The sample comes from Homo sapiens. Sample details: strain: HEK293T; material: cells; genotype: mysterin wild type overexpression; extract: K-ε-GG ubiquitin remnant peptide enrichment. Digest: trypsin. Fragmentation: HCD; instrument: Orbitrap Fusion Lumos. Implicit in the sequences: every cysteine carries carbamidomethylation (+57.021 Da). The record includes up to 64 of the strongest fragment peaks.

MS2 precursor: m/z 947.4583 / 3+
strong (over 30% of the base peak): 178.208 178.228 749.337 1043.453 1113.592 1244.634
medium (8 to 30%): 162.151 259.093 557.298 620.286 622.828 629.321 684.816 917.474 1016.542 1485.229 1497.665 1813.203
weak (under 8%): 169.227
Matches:
#1 VWAHYEEQPVEEVMPVLEEK[+114.0429]ER, fairly confident
Modifications: a diglycine remnant of ubiquitin on K20
Formula: C126H190N32O41S
Theoretical neutral mass: 2839.3487 Da
Bonds covered: 8 of 21
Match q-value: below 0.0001
From protein: Staphylococcal nuclease domain-containing protein 1 (SND1, Q7KZF4)
Measured neutral mass: 2839.353 Da
Order taken from the database: V1-Q8, P9-V10, L17-R22
Annotated peaks:
259.093: internal EE
557.298: y(8)++
620.286: b(10)++
622.828: y(9)++
684.816: b(11)++
749.337: b(12)++
917.474: y(6)+
1016.542: y(7)+
1043.453: b(8)+
1113.592: y(8)+
1244.634: y(9)+
1497.665: b(12)+